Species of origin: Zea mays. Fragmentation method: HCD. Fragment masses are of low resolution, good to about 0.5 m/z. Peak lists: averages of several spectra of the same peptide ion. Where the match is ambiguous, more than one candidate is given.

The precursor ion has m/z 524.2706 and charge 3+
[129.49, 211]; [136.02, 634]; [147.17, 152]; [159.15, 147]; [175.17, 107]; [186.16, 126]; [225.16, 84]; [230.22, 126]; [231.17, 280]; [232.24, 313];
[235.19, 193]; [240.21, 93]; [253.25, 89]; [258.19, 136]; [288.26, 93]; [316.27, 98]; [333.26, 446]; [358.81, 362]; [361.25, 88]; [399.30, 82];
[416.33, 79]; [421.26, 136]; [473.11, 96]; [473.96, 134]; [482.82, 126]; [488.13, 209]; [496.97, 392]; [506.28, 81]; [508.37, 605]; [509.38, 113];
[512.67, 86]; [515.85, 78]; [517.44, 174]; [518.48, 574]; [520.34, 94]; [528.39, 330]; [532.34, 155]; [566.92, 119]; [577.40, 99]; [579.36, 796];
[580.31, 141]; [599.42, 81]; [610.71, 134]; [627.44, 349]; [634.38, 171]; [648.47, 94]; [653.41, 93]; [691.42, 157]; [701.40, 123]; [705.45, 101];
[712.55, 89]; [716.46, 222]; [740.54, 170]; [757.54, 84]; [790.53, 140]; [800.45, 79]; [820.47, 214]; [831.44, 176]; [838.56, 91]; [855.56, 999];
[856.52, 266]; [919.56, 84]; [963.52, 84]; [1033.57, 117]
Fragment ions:
b2(2+)	136.02
y1	175.17
y2	232.24
b2-17	253.25
y6(2+)	358.81
y3	361.25
b3	399.30
y7(2+)	416.33
y8(2+)	473.11
b8(2+)	496.97
y4	508.37
y4 13C	509.38
prec-18(3+)	518.48
b4	528.39
b9(2+)	532.34
y5	579.36
y5 13C	580.31
a5	599.42
b5	627.44
y6	716.46
b6	740.54
y7	831.44
b7	855.56
b7 13C	856.52
Likeliest peptide: RIEEVLDHAFEGR - near certain, 99%
Theoretical neutral mass: 1569.7900 Da
Cleavages seen: 11 of 12
Protein: Lon protease homolog 2, peroxisomal (LON1, P93647)
Protein positions: 864-876
Protein's organism: Zea mays
Order not shown by the fragments: R1-I2